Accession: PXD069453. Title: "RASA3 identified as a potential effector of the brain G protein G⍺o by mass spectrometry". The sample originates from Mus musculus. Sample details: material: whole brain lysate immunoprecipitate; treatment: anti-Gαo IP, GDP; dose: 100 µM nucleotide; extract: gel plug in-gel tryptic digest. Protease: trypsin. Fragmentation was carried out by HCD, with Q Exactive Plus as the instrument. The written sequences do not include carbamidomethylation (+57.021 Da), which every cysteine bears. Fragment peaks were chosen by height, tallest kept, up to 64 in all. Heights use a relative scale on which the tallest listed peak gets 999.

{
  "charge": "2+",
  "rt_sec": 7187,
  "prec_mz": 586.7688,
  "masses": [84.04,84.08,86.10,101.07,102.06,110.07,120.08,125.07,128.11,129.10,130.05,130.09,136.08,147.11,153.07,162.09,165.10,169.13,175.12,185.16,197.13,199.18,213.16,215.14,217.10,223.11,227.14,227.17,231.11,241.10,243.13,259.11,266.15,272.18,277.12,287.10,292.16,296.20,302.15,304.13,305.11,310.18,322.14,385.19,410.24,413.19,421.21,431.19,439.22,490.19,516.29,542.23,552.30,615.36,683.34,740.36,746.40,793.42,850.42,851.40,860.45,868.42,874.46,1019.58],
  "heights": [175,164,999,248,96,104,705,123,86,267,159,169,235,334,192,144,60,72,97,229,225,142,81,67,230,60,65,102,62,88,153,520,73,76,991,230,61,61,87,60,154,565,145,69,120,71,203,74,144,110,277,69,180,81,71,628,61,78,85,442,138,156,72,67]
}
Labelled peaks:
y1 +K: 147.11
y2 +Y: 310.18
y3 +E: 439.22
y4 +L: 552.30
y5 +M: 683.34
y6 +G: 740.36
y7 +Q: 868.42
b2 +[+42.0106]-DF: 305.11
b4 +QG: 490.19
y1-H2O: 129.10
y1-NH3: 130.09
y2-H2O: 292.16
y3-H2O: 421.21
y7-H2O: 850.42
y7-NH3: 851.40
b2-H2O: 287.10
a1: 130.05
a2: 277.12
internal LE-CO: 215.14
internal LE: 243.13
internal GML: 302.15
internal GMLE: 431.19
E-H2O immonium: 84.04
K-NH3 immonium: 84.08
L/I immonium: 86.10
Q immonium: 101.07
E immonium: 102.06
F immonium: 120.08
Y immonium: 136.08
Top candidate: [+42.0106]-DFQGMLEYK
Probability: 85%
Modifications: acetylation on the N-terminus; Monoisotopic mass: 1171.5220 Da; Error: +0.9 ppm; Matched intensity: 65%; Protein match: Unconventional myosin-Va (Myo5a, Q99104); Residues whose order the peaks leave open: D1-F2